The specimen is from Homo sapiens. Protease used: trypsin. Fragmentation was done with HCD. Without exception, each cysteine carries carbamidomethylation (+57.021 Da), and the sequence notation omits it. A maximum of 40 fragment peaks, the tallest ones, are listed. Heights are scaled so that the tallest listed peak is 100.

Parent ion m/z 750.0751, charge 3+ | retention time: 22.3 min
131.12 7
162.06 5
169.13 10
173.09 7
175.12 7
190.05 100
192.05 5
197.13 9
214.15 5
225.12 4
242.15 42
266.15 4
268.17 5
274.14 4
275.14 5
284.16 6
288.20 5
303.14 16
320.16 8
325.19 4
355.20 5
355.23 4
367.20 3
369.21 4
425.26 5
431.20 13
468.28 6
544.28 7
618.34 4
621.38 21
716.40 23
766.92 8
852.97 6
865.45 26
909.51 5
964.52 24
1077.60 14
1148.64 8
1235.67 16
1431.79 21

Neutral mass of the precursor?
2247.203 Da, from (m/z − 1.00728) × 3.

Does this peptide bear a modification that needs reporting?
Yes. Modification entry: acetylation on the N-terminus and oxidation on M1.

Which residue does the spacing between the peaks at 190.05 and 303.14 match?
Between the peaks lies a gap of 113.09, matching leucine or isoleucine (L/I), for which the residue mass is 113.08.

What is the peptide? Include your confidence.
(+42.01)-M(+15.99)IQLTATPVSALVDEPVHIR
Certainty: very strong

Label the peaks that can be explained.
162.06 → a1
169.13 → internal-PV-CO
173.09 → internal-TA
175.12 → y1
190.05 → b1
197.13 → internal-PV
214.15 → internal-IQ-CO
242.15 → internal-IQ
266.15 → internal-PVS-H2O
274.14 → internal-TAT
275.14 → a2
284.16 → internal-PVS
288.20 → y2
303.14 → b2
355.20 → internal-PVSA
355.23 → internal-IQL
367.20 → b3-CH4SO
369.21 → internal-ATPV
425.26 → y3
431.20 → b3
468.28 → internal-PVSAL
544.28 → b4
618.34 → y11²⁺
621.38 → y5
716.40 → y13²⁺
766.92 → y14²⁺
852.97 → y16²⁺
865.45 → y7
909.51 → y17²⁺
964.52 → y8
1077.60 → y9
1148.64 → y10
1235.67 → y11
1431.79 → y13

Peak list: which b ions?
b1, b2, b3 and b4.